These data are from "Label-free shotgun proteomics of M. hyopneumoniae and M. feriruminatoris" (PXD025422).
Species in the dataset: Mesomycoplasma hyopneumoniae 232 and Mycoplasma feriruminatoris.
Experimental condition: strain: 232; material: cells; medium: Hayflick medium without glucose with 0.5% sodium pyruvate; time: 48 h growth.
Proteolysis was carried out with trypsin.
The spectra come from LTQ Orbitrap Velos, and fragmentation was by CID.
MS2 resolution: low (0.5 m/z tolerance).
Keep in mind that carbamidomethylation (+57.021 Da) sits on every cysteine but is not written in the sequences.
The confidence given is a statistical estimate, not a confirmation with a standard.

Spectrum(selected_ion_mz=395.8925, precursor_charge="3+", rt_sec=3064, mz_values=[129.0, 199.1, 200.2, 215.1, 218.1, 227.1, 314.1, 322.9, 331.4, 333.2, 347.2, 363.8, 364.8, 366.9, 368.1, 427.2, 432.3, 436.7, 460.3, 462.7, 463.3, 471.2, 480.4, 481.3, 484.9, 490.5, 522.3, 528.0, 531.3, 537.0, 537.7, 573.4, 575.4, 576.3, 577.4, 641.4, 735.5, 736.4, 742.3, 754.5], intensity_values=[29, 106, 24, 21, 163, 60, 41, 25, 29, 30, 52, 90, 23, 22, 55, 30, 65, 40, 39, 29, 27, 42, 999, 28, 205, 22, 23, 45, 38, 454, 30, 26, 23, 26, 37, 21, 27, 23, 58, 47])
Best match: LLSHGFVVDAK 99%
Molecular formula: C55H88N14O15
Theoretical neutral mass: 1184.6554 Da
Error: +0.3 ppm
Share of listed intensity explained: 73%
Backbone bonds with an ion: 8 of 10
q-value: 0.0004
From protein: Isoleucine--tRNA ligase (ileS, Q602B7)
Organism: Mesomycoplasma hyopneumoniae
Order not shown by the fragments: G5-F6, A10-K11
Ions assigned: a2 = 199.1; y2 = 218.1; b2 = 227.1; b3 = 314.1; y3 = 333.2; b8 2+ = 427.2; y4 = 432.3; y8 2+ = 436.7; y9 2+ = 480.4; b9 2+ = 484.9; y5 = 531.3; y10 2+ = 537.0; y7 = 735.5; b7 = 754.5